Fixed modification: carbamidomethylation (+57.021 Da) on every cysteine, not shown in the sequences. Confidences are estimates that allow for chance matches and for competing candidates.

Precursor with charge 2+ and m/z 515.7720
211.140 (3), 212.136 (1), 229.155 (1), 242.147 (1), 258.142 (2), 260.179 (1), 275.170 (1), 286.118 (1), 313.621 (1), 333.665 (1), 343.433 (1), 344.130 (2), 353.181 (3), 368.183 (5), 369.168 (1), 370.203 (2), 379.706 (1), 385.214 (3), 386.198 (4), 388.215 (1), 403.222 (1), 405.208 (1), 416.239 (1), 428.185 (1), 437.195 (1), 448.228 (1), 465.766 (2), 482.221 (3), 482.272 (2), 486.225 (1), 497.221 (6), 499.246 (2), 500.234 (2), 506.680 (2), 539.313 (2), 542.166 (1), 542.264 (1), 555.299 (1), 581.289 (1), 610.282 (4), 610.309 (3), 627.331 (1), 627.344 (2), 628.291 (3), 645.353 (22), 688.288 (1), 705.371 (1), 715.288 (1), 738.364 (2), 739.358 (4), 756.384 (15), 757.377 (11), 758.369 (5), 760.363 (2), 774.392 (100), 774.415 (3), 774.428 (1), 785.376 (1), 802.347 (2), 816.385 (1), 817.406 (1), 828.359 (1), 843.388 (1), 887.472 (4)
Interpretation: [Acetyl]-TIEELQQK
Estimated confidence: moderate, 80%
Observed mass: 1029.529 Da
Labelled peaks: 275.170 y2; 403.222 y3; 645.353 y5; 774.392 y6; 887.472 y7; 386.198 b3; 756.384 b6; 258.142 y2-NH3; 385.214 y3-H2O; 627.344 y5-H2O; 757.377 y6-NH3; 368.183 b3-H2O; 497.221 b4-H2O; 610.309 b5-H2O; 738.364 b6-H2O; 739.358 b6-NH3; 229.155 a2; 242.147 int(LQ); 370.203 int(LQQ); 499.246 int(ELQQ); 500.234 int(EELQ)

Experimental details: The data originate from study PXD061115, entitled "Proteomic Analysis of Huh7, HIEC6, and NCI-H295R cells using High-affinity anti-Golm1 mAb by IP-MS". organism=Homo sapiens. Experimental condition: strain: HIEC-6; treatment: control IgG pull-down; extract: immunoprecipitation. The protease here was trypsin. Instrument used: Bruker Daltonics timsTOF series.